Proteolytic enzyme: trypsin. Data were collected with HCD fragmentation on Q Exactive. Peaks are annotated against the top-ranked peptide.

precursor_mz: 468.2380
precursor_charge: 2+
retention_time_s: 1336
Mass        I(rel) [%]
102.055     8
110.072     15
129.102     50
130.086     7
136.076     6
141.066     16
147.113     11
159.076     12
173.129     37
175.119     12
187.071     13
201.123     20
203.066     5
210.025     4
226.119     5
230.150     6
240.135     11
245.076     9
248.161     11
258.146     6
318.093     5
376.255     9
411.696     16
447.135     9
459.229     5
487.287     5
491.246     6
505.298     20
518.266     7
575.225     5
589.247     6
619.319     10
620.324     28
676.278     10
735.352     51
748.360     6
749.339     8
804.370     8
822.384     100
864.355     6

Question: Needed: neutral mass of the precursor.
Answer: With 1.00728 as the proton mass, (m/z − 1.00728) × 2 = 934.461 Da.

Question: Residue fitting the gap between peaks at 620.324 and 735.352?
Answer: A gap of 115.028 fits aspartate (D), residue mass 115.027.

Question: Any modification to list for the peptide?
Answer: No modifications to list.

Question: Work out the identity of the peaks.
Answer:
102.055,imm E
129.102,y1-18
130.086,y1-17
147.113,y1
173.129,a2
201.123,b2
203.066,int SD
230.150,y2-18
240.135,int EK-18
245.076,int DE
248.161,y2
258.146,int EK
318.093,int SDD
376.255,y3
411.696,y7^2
447.135,int SDDE
459.229,precursor-18^2
487.287,y4-18
505.298,y4
620.324,y5
735.352,y6
804.370,y7-18
822.384,y7

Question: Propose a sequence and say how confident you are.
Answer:
1) LSDDEKTK (99%)

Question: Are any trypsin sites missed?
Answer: 1: after K6.

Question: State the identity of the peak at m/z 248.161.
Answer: The peak at m/z 248.161 is y2: the last 2 residues (TK), charge 1+.

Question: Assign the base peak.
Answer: m/z 822.384 = y7; the last 7 residues (SDDEKTK), charge 1+.